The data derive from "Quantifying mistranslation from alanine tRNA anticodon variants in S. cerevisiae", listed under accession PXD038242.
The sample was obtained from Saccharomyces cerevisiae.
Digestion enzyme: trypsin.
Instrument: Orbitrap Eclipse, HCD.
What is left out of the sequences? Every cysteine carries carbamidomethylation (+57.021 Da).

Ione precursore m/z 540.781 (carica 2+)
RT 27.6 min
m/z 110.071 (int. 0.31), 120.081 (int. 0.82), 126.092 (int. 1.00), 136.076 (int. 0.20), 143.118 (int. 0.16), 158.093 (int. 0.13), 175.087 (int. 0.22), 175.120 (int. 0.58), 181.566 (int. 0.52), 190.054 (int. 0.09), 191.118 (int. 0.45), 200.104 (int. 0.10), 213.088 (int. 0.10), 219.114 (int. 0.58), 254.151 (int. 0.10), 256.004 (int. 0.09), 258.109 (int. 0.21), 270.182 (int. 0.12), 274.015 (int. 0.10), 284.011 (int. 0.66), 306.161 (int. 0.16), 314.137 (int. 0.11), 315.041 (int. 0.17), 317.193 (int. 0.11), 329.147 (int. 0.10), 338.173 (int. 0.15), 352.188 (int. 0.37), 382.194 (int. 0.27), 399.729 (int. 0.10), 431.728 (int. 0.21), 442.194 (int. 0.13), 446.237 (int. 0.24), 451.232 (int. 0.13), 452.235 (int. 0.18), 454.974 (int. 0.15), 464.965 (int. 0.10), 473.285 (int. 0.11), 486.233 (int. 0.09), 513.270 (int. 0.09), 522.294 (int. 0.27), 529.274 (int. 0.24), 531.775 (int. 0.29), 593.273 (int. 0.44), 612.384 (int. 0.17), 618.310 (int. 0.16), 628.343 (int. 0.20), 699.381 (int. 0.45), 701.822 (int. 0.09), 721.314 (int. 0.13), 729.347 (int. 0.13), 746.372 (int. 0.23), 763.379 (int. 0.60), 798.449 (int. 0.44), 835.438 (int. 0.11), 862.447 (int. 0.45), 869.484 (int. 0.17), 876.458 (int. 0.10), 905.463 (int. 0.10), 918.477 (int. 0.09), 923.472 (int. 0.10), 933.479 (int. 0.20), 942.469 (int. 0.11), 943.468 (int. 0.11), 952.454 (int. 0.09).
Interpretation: FAVK[Acetyl]M[Oxidation]EAAR
Confidence in the match: confident
Mods: acetylation on K4 and oxidation on M5; Molecular formula: C47H77N13O14S; Theoretical neutral mass: 1079.5434 Da; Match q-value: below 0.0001; From protein: Flavohemoprotein (YHB1, P39676); Species: Saccharomyces cerevisiae; Precursor neutral mass: 1079.547 Da
Peak annotations:
- y1, 175.120
- y3, 317.193
- y4, 446.237
- y5, 593.273
- y6, 763.379
- y6 2+, 382.194
- y7, 862.447
- y7 2+, 431.728
- y8, 933.479
- b2, 219.114
- y1-NH3, 158.093
- y5-CH4SO, 529.274
- y6-CH4SO, 699.381
- y7-CH4SO, 798.449
- y7-CH4SO 2+, 399.729
- y8-CH4SO, 869.484
- a2, 191.118
- precursor-H2O 2+, 531.775
- imm. F, 120.081
- imm. K(ac)-NH3, 126.092
- imm. K(ac), 143.118